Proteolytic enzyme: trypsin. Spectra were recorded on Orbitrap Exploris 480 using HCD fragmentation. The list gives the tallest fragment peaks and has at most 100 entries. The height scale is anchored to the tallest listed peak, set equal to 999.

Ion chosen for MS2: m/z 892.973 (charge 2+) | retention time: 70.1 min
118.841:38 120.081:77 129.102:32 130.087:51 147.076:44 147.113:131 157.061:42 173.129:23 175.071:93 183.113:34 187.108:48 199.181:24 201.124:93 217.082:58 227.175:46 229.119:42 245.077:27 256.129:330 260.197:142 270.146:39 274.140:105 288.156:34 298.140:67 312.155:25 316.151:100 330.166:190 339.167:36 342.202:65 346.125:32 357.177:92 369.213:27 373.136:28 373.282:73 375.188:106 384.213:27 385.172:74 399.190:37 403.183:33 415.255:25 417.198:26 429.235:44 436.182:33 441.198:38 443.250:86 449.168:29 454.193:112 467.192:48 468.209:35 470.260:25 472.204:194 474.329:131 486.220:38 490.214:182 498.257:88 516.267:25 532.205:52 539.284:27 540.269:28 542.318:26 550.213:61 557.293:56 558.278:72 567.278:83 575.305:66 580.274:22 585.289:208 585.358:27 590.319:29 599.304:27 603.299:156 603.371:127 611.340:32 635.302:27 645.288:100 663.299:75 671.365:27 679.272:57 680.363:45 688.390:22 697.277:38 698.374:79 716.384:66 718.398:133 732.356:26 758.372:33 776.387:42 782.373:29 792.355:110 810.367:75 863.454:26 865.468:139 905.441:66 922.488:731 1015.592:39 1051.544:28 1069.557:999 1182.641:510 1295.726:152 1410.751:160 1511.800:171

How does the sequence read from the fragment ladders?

Converting the precursor at m/z 892.973 (2+) to neutral mass gives 1783.931 Da.

Reading the y ions from the C-terminus, with water plus a proton (19.018) as the start:
y1 147.113: +128.095 = K
y2 260.197: +113.084 = L/I
y3 373.282: +113.085 = L/I
y4 474.329: +101.047 = T
y5 603.371: +129.042 = E
y6 718.398: +115.027 = D
y7 865.468: +147.070 = F
y8 922.488: +57.020 = G
y9 1069.557: +147.069 = F
y10 1182.641: +113.084 = L/I
y11 1295.726: +113.085 = L/I
y12 1410.751: +115.025 = D
y13 1511.800: +101.049 = T
Last y ion to MH+: 273.14 = an unread stretch

Stepping through the b ions from the N-terminus, beginning from a proton (1.007):
b2 175.071: +174.064 = tentatively S + S
b3 274.140: +99.069 = V
b4 375.188: +101.048 = T
b5 490.214: +115.026 = D
b6 603.299: +113.085 = L/I
b7 716.384: +113.085 = L/I
b8 863.454: +147.070 = F

So far the sequence reads <174.064>VTDLLFGFDETLLK, with masses in place of the unread parts. L is written for L/I.

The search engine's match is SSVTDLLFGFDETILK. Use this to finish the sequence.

Gap 174.064 -> SS (174.064)
Peptide mass: 1783.924 Da (calculated).

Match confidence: near certain
Ions assigned:
y1+	147.113
y2+	260.197
y3+	373.282
y4+	474.329
y5+	603.371
y6+	718.398
y7+	865.468
y8+	922.488
y9+	1069.557
y10+	1182.641
y11+	1295.726
y12+	1410.751
y13+	1511.800
b2+	175.071
b3+	274.140
b4+	375.188
b5+	490.214
b6+	603.299
b7+	716.384
b8+	863.454
y1-H2O+	129.102
y1-NH3+	130.087
y5-H2O+	585.358
y9-H2O+	1051.544
b2-H2O+	157.061
b3-H2O+	256.129
b4-H2O+	357.177
b5-H2O+	472.204
b6-H2O+	585.289
b7-H2O+	698.374
a2+	147.076
a6+	575.305
a7+	688.390
internal VT-CO	173.129
internal VT-H2O	183.113
internal SV	187.108
internal LL-CO	199.181
internal VT	201.124
internal TD	217.082
internal LL	227.175
internal DL	229.119
internal DE	245.077
internal SVT-H2O	270.146
internal SVT	288.156
internal VTD-H2O	298.140
internal TDL-H2O	312.155
internal VTD	316.151
internal TDL	330.166
internal DLL	342.202
internal DET	346.125
internal SVTD	403.183
internal VTDL	429.235
internal TDLL	443.250
internal GFDE	449.168
internal FGFD	467.192
immonium F	120.081